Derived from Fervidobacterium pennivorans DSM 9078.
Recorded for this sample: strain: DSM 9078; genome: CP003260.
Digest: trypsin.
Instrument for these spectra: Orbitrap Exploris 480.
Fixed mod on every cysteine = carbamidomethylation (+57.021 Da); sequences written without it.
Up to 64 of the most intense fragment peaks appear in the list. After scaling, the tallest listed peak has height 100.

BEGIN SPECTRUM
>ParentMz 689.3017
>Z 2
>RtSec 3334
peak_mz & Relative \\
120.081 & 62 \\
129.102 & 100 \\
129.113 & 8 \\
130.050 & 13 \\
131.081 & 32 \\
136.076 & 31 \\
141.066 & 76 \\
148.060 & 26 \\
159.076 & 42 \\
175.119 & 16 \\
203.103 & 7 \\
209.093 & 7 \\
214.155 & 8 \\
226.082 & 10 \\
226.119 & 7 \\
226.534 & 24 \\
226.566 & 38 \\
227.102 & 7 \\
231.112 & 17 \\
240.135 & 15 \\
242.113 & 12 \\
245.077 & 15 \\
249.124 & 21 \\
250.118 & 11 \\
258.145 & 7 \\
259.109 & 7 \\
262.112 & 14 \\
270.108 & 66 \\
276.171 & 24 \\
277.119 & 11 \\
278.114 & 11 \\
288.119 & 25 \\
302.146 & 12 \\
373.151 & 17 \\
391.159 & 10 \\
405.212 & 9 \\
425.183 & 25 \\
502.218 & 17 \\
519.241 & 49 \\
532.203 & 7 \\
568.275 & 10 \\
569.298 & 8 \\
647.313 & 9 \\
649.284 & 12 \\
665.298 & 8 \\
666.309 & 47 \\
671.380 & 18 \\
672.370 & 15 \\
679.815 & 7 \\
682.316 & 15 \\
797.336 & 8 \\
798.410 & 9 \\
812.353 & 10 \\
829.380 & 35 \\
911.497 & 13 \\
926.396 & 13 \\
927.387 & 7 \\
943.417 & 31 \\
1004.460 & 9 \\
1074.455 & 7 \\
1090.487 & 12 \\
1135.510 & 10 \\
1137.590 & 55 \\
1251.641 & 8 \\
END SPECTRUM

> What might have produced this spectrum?
GTEFNYFKENE (99%)

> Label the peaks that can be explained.
120.081: immonium F | 130.050: y1-H2O | 131.081: a2 | 136.076: immonium Y | 141.066: b2-H2O | 148.060: y1 | 159.076: b2 | 240.135: internal KE-H2O | 245.077: y2-NH3 | 249.124: internal EF-CO | 250.118: internal NY-CO | 258.145: internal KE | 259.109: internal EF-H2O | 270.108: b3-H2O | 276.171: internal FK | 277.119: internal EF | 278.114: internal NY | 288.119: b3 | 373.151: internal EFN-H2O | 391.159: internal EFN | 405.212: internal FKE | 425.183: internal FNY | 502.218: y4-NH3 | 519.241: y4 | 532.203: b5-NH3 | 568.275: internal YFKE | 649.284: y5-NH3 | 666.309: y5 | 812.353: y6-NH3 | 829.380: y6 | 926.396: y7-NH3 | 943.417: y7 | 1090.487: y8

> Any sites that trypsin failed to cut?
Cleavage was missed after K8, for a total of 1.

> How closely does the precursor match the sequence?
The calculated m/z equals 689.3015; accordingly, the error equals +0.3 ppm.

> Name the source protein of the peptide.
ABC-type dipeptide transport system, periplasmic component (Ferpe_1837, H9UEE5), residues 277 to 287.

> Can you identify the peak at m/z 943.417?
At m/z 943.417: y7, corresponding to the last 7 residues (NYFKENE), charge 1+.